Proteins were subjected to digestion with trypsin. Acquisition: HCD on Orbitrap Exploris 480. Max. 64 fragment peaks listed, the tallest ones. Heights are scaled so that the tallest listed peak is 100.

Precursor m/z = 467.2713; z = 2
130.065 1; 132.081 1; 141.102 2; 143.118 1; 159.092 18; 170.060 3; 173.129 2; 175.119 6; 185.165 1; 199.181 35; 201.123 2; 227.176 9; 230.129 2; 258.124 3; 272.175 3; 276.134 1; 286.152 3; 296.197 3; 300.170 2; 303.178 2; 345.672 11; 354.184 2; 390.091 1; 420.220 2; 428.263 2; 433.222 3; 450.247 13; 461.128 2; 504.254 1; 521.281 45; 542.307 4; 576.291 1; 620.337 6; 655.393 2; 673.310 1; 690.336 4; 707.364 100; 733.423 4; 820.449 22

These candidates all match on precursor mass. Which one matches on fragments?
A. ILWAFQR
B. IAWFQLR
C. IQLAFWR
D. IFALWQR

A. The b and y ions that match come to 8 for A, 2 for B, 2 for C and 3 for D.

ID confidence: almost certain, 99%
Labelled peaks:
175.119 y1
303.178 y2
450.247 y3
521.281 y4
707.364 y5
354.184 y5(2+)
820.449 y6
227.176 b2
286.152 y2-NH3
433.222 y3-NH3
504.254 y4-NH3
690.336 y5-NH3
345.672 y5-NH3(2+)
199.181 a2
230.129 int(WA-CO)
258.124 int(WA)
272.175 int(LW-CO)
276.134 int(FQ)
300.170 int(LW)
159.092 Imm-W